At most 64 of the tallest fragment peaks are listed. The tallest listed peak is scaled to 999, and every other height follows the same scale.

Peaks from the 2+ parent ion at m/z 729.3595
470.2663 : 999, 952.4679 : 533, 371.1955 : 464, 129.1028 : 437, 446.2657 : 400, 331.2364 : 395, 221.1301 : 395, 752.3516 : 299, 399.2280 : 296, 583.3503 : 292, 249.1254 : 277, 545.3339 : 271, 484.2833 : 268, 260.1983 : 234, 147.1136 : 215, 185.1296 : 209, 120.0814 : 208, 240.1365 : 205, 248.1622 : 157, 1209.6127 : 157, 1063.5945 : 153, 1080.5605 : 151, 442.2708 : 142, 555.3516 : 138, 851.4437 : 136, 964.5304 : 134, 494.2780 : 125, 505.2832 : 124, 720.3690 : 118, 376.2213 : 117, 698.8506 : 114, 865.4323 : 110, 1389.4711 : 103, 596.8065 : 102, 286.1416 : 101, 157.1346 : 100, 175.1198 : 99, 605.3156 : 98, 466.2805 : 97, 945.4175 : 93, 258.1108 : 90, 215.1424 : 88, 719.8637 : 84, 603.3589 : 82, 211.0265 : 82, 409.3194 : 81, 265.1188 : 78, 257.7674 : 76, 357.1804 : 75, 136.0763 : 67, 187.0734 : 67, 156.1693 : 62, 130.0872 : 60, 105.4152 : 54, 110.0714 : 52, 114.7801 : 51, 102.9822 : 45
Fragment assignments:
mz,ion
120.0814,imm F
129.1028,y1-H2O
130.0872,y1-NH3
147.1136,y1
221.1301,a2
248.1622,y2
249.1254,b2
376.2213,y3
865.4323,y7
952.4679,y8
1080.5605,y9
1209.6127,y10
Top candidate: TFEKSMMNLQTK
Conf.: very strong
Molecular formula: C62H104N16O20S2; Monoisotopic mass: 1456.7054 Da; Error: -0.7 ppm; Intensity explained: 27%; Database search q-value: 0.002; Source protein: DNA topoisomerase 1 (TOP1, P11387); Location: 639-650; Organism: Homo sapiens; Precursor neutral mass: 1456.704 Da; Order taken from the database: T1-F2, M6-L9

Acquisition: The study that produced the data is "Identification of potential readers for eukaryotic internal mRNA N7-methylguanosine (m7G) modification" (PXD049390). In terms of species, the sample is from Homo sapiens. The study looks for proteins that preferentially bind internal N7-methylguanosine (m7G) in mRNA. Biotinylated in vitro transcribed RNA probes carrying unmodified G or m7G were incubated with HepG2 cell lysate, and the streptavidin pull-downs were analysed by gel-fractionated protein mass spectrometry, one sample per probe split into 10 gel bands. Sample conditions: strain: HepG2; material: cell lysate; extract: biotinylated RNA probe streptavidin pull-down; fraction: gel band 03. Proteolysis: trypsin. Acquisition instrument: Orbitrap Fusion Lumos.